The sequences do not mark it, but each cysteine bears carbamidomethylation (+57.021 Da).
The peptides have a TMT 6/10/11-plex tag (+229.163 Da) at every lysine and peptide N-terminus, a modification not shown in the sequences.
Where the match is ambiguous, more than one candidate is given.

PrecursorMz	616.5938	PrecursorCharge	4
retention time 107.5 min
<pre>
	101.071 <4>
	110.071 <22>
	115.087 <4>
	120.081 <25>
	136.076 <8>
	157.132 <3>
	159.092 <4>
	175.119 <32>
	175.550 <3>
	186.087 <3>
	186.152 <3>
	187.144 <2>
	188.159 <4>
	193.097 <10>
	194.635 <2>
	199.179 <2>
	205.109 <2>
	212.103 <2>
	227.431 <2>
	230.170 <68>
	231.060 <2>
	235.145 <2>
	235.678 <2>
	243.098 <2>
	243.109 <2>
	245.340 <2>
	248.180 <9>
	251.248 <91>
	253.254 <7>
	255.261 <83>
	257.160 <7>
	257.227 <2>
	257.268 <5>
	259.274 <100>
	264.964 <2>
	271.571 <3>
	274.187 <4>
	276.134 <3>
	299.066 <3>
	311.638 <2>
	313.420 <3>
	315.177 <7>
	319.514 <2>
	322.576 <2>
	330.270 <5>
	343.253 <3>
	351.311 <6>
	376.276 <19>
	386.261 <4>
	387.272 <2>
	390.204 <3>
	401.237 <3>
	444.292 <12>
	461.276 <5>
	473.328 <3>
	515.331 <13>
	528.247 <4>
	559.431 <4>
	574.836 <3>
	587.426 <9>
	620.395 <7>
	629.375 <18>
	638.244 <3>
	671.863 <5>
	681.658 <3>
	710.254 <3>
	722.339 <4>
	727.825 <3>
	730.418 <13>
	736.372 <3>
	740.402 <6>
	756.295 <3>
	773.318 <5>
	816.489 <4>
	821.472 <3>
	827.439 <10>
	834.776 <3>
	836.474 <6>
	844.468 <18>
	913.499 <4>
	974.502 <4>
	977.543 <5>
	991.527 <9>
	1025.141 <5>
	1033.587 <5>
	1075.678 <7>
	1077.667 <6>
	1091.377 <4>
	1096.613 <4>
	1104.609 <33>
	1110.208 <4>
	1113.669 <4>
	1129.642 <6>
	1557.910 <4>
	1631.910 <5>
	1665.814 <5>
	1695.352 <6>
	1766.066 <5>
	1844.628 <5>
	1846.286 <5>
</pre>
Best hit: KPGMTRDDLFNTNAGIVR (prob. 0.99)
PTMs: only the fixed ones; Formula: C101[13C]8H181N29[15N]2O31S; Share of listed intensity explained: 32%; Protein match: Malate dehydrogenase (MGAL_10B042068, A0A8B6C2Y2); Taxon: Mytilus galloprovincialis; Neutral mass: 2462.346 Da
Assignments:
120.08  imm F
175.12  y1
230.17  tag ion
243.11  internal NAG
257.16  y2-NH3
274.19  y2
387.27  y3
444.29  y4
515.33  y5
559.43  a1
587.43  b1
629.38  y6
671.86  b8-NH3^2
730.42  y7
827.44  y8-NH3
844.47  y8
974.50  y9-NH3
991.53  y9
1104.61  y10

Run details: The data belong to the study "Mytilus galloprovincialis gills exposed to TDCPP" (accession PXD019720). Sample: Mytilus galloprovincialis. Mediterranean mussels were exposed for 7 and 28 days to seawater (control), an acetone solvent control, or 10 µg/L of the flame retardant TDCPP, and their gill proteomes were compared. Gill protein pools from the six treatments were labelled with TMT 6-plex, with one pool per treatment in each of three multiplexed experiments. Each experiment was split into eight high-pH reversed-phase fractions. Sample details: run type: fraction series; material: gills; mixed conditions: control, solvent control (acetone) and TDCPP 10 µg/L at 7 and 28 days; extract: high pH reversed-phase peptide fraction; fraction: fraction 7. The sample was digested using trypsin. For these measurements the instrument was LTQ Orbitrap Elite.